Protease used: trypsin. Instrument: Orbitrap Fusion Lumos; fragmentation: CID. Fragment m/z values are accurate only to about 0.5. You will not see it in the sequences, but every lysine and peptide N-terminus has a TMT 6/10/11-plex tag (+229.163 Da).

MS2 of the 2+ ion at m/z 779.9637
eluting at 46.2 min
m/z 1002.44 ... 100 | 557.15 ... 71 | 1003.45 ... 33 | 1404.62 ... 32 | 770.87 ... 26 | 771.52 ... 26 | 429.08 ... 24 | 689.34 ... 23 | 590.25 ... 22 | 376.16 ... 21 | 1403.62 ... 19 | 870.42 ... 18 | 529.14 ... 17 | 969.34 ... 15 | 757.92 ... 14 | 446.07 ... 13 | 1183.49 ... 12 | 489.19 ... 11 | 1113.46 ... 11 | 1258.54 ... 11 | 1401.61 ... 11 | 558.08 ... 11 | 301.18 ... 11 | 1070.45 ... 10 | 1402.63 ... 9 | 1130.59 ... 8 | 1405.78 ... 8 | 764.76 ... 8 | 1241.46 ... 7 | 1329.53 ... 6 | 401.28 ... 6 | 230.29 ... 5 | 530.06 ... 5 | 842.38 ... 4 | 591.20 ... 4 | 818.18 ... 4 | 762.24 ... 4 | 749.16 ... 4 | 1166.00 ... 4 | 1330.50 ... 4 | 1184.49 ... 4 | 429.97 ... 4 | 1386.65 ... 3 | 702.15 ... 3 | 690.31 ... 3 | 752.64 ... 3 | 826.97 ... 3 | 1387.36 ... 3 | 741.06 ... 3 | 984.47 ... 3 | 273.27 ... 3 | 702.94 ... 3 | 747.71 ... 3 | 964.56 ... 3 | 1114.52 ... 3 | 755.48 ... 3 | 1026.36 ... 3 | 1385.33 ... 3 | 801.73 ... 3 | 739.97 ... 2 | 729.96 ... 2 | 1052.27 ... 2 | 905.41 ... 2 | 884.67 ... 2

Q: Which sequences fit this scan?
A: AQQPSEVTLK
ID confidence: almost certain, 99%

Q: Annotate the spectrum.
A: 301.18 -> b1; 376.16 -> y1; 429.08 -> b2; 429.97 -> b2 isotope; 489.19 -> y2; 529.14 -> a3; 557.15 -> b3; 558.08 -> b3 isotope; 590.25 -> y3; 591.20 -> y3 isotope; 689.34 -> y4; 690.31 -> y4 isotope; 770.87 -> precursor-H2O 2+; 842.38 -> a6; 870.42 -> b6; 905.41 -> y6; 969.34 -> b7; 984.47 -> y7-H2O; 1002.44 -> y7; 1003.45 -> y7 isotope; 1070.45 -> b8; 1113.46 -> y8-NH3; 1114.52 -> y8-NH3 isotope; 1130.59 -> y8; 1183.49 -> b9; 1184.49 -> b9 isotope; 1241.46 -> y9-NH3; 1258.54 -> y9

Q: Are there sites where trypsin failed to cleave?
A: Zero missed sites.

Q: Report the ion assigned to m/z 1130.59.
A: At m/z 1130.59: y8, corresponding to the last 8 residues (QPSEVTLK), charge 1+.

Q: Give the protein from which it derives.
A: Arf-GAP with SH3 domain, ANK repeat and PH domain-containing protein 1 (ASAP1, Q9ULH1), residues 1011 to 1020.

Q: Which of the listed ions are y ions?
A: y1, y2, y3, y4, y6, y7, y8 and y9.